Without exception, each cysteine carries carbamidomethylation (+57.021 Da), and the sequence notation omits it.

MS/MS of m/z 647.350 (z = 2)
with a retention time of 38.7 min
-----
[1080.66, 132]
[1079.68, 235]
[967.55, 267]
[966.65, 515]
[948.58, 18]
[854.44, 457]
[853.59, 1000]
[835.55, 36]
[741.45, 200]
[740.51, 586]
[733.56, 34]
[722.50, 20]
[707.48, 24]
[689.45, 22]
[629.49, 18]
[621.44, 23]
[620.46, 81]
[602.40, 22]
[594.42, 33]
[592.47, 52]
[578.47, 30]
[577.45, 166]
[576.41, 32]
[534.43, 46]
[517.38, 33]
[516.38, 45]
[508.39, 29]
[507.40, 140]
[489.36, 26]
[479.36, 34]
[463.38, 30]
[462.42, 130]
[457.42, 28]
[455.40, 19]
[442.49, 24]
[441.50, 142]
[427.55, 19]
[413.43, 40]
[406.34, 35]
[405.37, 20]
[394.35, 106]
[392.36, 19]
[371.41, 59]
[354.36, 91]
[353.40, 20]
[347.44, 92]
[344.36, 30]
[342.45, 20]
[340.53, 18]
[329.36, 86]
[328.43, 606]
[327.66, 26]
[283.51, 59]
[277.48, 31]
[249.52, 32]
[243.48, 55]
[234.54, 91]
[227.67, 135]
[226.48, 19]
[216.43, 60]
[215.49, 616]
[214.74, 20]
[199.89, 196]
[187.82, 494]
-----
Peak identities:
234.54  y2
347.44  y3
462.42  y4
577.45  y5
740.51  y6
853.59  y7
966.65  y8
1079.68  y9
215.49  b2
328.43  b3
441.50  b4
722.50  y6-H2O
835.55  y7-H2O
948.58  y8-H2O
413.43  a4
442.49  b4 isotope
463.38  y4 isotope
578.47  y5 isotope
741.45  y6 isotope
854.44  y7 isotope
967.55  y8 isotope
1080.66  y9 isotope
Match: DVLIIYDDLSK
Reliability: 99%
Bonds covered: 8 of 10
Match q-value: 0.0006

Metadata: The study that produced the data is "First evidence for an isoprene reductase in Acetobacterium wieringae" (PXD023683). The peptides result from digestion with trypsin. Data were collected with HCD fragmentation on Orbitrap Fusion Lumos. Fragments were measured at unit resolution, so match them within 0.5 m/z.